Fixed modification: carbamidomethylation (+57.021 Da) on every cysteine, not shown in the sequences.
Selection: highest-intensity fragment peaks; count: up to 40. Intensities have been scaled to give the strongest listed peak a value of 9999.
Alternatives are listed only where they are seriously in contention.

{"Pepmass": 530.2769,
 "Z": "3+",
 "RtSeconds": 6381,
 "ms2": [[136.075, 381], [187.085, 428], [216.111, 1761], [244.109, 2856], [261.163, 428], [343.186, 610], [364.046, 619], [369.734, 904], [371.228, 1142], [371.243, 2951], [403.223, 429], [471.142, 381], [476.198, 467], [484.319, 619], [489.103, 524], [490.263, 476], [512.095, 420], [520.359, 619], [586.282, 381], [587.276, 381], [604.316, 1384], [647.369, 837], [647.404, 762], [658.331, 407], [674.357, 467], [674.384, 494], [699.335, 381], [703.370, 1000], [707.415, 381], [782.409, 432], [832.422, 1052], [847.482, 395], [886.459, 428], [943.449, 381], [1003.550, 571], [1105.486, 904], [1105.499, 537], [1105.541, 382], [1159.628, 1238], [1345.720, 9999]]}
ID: GWWRPVCYIPVR, 0.99
Mods: only the fixed ones
Precursor mass error: -2.8 ppm
Matched intensity: 59%
Cleavages seen: 7 of 11
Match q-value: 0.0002
Organism: Fasciola hepatica
Peak labels: 136.075 is imm. Y, 216.111 is a2, 244.109 is b2, 343.186 is WR internal, 371.243 is y3, 484.319 is y4, 586.282 is b4, 658.331 is b10²⁺, 699.335 is b11-NH3²⁺, 782.409 is b6, 1003.550 is y8, 1105.499 is b8, 1159.628 is y9, 1345.720 is y10

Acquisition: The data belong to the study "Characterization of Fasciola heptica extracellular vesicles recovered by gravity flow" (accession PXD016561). The material is from Fasciola hepatica. Experimental condition: material: extracellular vesicles from excretory-secretory products; time: adult stage, 5 h culture; extract: gravity flow dialysis isolation. Protease for the digest: trypsin.